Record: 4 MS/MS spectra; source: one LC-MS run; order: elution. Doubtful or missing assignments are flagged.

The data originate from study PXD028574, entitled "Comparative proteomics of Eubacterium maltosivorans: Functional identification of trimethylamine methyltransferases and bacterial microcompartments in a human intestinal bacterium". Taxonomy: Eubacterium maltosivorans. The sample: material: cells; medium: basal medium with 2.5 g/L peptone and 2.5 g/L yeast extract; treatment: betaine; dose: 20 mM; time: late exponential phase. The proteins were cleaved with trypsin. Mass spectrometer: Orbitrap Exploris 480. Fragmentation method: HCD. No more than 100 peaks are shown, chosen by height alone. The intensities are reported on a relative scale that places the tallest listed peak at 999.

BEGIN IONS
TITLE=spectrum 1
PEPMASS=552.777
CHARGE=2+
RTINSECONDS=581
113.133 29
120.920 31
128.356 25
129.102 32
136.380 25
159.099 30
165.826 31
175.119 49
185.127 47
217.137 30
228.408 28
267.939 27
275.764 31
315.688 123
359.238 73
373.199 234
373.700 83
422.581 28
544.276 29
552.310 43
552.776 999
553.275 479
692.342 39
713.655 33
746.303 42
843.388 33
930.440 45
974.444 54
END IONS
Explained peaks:
175.119 y1
359.238 y3
315.688 y5^2
373.199 y6^2
746.303 b6
930.440 b8
843.388 y7-NH3
974.444 y8-NH3
217.137 a2
552.776 precursor^2
185.127 internal LA
373.700 y6^2 M+1
553.275 precursor^2 M+1
Possible identities:
* IMDDRDLAR (likely, 70%)
Precursor neutral mass: 1103.539 Da

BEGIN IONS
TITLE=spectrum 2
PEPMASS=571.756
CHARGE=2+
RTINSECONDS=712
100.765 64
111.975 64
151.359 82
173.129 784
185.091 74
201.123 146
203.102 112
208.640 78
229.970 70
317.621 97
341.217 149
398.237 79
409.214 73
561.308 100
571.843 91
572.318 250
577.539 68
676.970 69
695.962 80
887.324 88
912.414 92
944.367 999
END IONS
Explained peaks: no ion series assigned
Possible identities: unknown
Precursor neutral mass: 1141.497 Da

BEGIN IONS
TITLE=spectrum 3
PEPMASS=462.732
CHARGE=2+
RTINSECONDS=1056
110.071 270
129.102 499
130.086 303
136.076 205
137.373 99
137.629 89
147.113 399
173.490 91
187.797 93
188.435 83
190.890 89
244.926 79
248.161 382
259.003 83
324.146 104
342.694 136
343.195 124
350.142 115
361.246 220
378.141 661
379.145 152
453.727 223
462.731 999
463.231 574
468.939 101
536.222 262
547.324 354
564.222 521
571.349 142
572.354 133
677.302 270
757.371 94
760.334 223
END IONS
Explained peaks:
147.113 y1
248.161 y2
361.246 y3
547.324 y4
342.694 y5^2
378.141 b3
564.222 b4
677.302 b5
129.102 y1-H2O
130.086 y1-NH3
760.334 b6-H2O
350.142 a3
536.222 a4
453.727 precursor-H2O^2
462.731 precursor^2
324.146 internal HW
110.071 H immonium
343.195 y5^2 M+1
379.145 b3 M+1
463.231 precursor^2 M+1
Possible identities:
* (pyro)-QEHWLTK (probable, 90%)
Protein: Trimethylamine methyltransferase (CPZ25_013865, A0A4P9C9U6)
Precursor neutral mass: 923.449 Da
Residues whose order the peaks leave open: Q1-E2

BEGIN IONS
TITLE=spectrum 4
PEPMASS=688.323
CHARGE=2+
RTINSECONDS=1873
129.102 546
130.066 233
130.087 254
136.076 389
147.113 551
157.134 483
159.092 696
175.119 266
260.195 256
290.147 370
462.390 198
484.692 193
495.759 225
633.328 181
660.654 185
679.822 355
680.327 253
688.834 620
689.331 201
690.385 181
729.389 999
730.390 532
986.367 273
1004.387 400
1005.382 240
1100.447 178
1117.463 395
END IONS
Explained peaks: no ion series assigned
Possible identities: no peptide assigned
Precursor neutral mass: 1374.631 Da